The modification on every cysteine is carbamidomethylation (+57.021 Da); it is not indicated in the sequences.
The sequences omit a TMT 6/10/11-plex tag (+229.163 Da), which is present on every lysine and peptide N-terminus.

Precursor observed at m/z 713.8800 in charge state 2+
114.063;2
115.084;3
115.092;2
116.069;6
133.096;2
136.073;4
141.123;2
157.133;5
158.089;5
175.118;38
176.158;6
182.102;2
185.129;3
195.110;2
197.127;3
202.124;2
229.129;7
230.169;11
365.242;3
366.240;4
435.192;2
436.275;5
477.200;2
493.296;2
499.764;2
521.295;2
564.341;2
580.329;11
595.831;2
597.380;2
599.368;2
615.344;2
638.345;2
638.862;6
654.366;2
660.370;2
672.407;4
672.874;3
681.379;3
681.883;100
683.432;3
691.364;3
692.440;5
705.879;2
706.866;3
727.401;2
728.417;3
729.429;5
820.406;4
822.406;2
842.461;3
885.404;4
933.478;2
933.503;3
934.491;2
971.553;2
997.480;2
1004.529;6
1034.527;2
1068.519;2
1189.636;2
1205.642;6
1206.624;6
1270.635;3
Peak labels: y1 +R 175.12 | y6 672.41 | y9 +QSM[+15.9949] 1034.53 | b2 +YQ 521.30 | b6 997.48 | b7 +A 1068.52 | y1-NH3 158.09 | y2-NH3 229.13 | b4-CH4SO 691.36 | b5-CH4SO 820.41 | b6-CH4SO 933.48 | a1 365.24 | a2 493.30 | a3 580.33 | precursor-CH4SO²⁺ 681.88 | int. SM[+15.9949]EL 477.20 | immonium Y 136.07 | tag ion 230.17
Candidates, best first:
#1 YQSM[+15.9949]ELALAR	99%
Mods: oxidation on M4 | Monoisotopic mass: 1425.7489 Da | Precursor error: -2.4 ppm | Explained intensity: 59% | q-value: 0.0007 | Order not shown by the fragments: S3-M4, E5-L6, L8-A9

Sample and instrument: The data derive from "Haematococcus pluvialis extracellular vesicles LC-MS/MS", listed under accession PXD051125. EVs isolated from culture medium; proteins extracted with an exosome protein kit, reduced with DTT, alkylated with iodoacetamide, trypsin digested, C18 desalted, TMT labelled, HPLC fractionated, LC-MS/MS, MaxQuant. Sample details: organism: Haematococcus pluvialis; material: extracellular vesicles from culture medium; treatment: high light (350 µmol/m2/s) and sodium acetate (45 mM) stress; extract: exosome protein extraction kit, tryptic peptides; method: TMT labelling, HPLC fractionation, LC-MS/MS. The sample was digested using trypsin.